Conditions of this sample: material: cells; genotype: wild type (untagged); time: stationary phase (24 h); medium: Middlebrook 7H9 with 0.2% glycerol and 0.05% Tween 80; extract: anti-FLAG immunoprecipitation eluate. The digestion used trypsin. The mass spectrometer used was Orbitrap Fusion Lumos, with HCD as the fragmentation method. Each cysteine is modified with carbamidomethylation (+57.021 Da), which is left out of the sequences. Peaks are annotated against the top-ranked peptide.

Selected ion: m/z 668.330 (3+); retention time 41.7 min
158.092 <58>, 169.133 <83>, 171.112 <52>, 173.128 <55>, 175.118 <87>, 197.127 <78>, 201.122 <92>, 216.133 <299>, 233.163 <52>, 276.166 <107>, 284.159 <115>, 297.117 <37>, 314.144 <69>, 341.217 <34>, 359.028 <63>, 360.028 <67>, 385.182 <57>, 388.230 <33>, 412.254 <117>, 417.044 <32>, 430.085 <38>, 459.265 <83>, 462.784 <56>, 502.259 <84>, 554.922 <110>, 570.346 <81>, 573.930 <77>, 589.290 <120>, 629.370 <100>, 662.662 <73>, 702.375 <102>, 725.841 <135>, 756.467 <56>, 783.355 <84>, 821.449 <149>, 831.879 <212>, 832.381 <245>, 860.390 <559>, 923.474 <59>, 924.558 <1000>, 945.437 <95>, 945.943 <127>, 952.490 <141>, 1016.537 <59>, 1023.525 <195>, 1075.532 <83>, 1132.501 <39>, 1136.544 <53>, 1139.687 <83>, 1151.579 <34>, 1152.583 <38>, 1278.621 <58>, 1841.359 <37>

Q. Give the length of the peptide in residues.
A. Its length is 19 residues.

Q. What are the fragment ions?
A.
- y1 +R, 175.118
- y2 +T, 276.166
- y4 +PE, 502.259
- y5 +S, 589.290
- y6 +L, 702.375
- y9 +ADK, 1016.537
- y11 +FD, 1278.621
- y13++ +GD, 725.841
- y14++ +D, 783.355
- y15++ +P, 831.879
- y16++ +G, 860.390
- y16+++, 573.930
- y18++ +GI, 945.437
- b2 +IG, 171.112
- b4 +IG, 341.217
- y1-NH3, 158.092
- y15++ 13C, 832.381
- y18++ 13C, 945.943

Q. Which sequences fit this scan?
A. IGIGPDGDFDADKLSPETR
Estimated confidence: high
Likely interfering peptide: EVPEGTDHLTYMGLAAAAR, 3+, precursor 668.00. Ions: y4 388.230, y5 459.265, y7 629.370, y9 923.474